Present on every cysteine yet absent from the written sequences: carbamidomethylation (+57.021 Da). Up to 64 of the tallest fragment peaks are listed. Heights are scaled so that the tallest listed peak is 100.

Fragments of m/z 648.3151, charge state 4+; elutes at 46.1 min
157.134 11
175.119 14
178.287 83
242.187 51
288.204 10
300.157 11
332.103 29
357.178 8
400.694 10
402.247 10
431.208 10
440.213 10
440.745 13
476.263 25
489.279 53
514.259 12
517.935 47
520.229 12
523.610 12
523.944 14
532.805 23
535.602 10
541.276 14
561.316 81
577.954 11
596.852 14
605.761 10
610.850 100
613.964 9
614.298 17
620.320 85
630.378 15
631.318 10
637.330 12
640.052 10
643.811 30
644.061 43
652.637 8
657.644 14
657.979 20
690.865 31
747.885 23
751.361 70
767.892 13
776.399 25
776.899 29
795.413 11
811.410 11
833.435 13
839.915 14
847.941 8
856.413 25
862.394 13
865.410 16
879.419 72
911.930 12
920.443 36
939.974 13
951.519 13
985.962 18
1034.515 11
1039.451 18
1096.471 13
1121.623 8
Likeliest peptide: FHRPQTLALGVCNGCQMMSNLR
Est. probability: 0.99
Formula: C107H176N36O31S4
Calculated monoisotopic mass: 2589.2185 Da
Precursor error: +4.9 ppm
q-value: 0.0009
Neutral mass: 2589.231 Da
Peptide ends: one end was not made by the enzyme
Fragment ions: 175.119 y1+, 288.204 y2+, 402.247 y3+, 489.279 y4+, 620.320 y5+, 751.361 y6+, 879.419 y7+, 440.213 y7++, 1039.451 y8+, 520.229 y8++, 1096.471 y9+, 605.761 y10++, 440.745 b7++, 951.519 b8+, 476.263 b8++, 532.805 b9++, 1121.623 b10+, 561.316 b10++, 610.850 b11++, 690.865 b12++, 747.885 b13++, 776.399 b14++, 517.935 b14+++, 856.413 b15++, 920.443 b16++, 613.964 b16+++, 985.962 b17++, 657.644 b17+++, 862.394 y7-NH3+, 431.208 y7-H2O++, 767.892 b14-NH3++, 911.930 b16-NH3++, 643.811 precursor-H2O++++, 644.061 precursor-NH3++++, 332.103 int(CNG), 614.298 b16+++ 13C, 657.979 b17+++ 13C, 776.899 b14++ 13C

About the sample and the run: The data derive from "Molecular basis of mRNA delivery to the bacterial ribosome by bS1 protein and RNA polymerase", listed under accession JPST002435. The sample was sourced from Escherichia coli. Recorded for this sample: fraction: peptide SEC fraction 8. Cleaved with trypsin. These are HCD spectra acquired on Orbitrap Fusion Lumos.